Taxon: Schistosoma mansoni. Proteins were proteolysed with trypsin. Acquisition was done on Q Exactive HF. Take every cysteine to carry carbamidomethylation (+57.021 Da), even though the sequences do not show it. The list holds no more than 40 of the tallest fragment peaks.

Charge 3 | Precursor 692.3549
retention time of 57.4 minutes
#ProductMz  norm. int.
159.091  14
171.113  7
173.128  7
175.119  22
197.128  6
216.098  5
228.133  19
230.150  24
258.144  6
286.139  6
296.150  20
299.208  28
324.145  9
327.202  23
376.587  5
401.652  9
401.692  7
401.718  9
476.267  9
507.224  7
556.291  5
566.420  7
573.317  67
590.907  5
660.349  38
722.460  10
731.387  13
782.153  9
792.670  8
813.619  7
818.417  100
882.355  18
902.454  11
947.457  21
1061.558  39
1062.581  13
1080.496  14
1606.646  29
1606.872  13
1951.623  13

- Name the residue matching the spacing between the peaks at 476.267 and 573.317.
  Observed difference: 97.050. Matching residue: proline (P). Residue mass: 97.053.

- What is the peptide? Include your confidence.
  LGGVIDGLSTNTESASPVMAR [99%]

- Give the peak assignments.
  b2	171.113
y1	175.119
int(PV)	197.128
int(TN)	216.098
b3	228.133
int(GLS)	258.144
int(IDG)	286.139
a4	299.208
b4	327.202
y4	476.267
y5-NH3	556.291
y5	573.317
y6	660.349
y7	731.387
y8	818.417
y9	947.457

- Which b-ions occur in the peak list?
  b2, b3 and b4.

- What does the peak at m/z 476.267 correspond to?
  The peak at m/z 476.267 is assigned to y4, which represents the last 4 residues (VMAR), charge 1+.

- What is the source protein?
  SH3_10 domain-containing protein (A0A5K4F489), residues 223 to 243.